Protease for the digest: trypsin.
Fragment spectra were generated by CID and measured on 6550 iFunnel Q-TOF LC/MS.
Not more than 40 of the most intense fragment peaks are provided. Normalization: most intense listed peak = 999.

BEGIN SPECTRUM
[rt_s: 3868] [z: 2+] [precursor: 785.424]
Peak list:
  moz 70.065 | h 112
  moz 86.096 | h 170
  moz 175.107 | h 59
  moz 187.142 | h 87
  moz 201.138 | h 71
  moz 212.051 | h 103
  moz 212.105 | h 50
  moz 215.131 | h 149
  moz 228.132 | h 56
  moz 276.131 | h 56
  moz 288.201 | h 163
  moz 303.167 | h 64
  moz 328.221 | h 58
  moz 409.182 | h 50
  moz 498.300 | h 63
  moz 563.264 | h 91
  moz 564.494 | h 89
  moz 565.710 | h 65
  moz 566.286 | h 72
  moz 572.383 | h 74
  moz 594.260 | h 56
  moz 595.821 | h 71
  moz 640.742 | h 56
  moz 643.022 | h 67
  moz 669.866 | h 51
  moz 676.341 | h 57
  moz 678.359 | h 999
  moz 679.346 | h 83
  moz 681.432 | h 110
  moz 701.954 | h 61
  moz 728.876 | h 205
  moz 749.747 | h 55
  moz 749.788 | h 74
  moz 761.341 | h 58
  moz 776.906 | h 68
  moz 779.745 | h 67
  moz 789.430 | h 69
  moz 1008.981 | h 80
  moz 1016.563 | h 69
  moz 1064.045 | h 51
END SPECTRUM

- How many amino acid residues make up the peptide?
  A total of 13 residues.

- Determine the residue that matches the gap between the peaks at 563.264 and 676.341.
  Between the peaks lies a gap of 113.077, matching leucine or isoleucine (L/I), for which the residue mass is 113.084.

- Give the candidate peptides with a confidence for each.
  1. LTPNQNIILC(cam)DIR - 0.99

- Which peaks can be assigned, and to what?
  70.07 = Imm-P, 86.10 = Imm-L/I, 187.14 = a2+, 212.11 = PN internal, 228.13 = NI internal, 288.20 = y2+, 563.26 = y4+, 676.34 = y5+, 678.36 = y11++, 728.88 = y12++, 776.91 = precursor-NH3++, 789.43 = y6+, 1016.56 = y8+

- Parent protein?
  Sulfite reductase [ferredoxin], chloroplastic (L484_015306, W9RR24, Morus notabilis), residues 456 to 468.

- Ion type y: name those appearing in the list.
  y2, y4, y5, y6, y8, y11 and y12.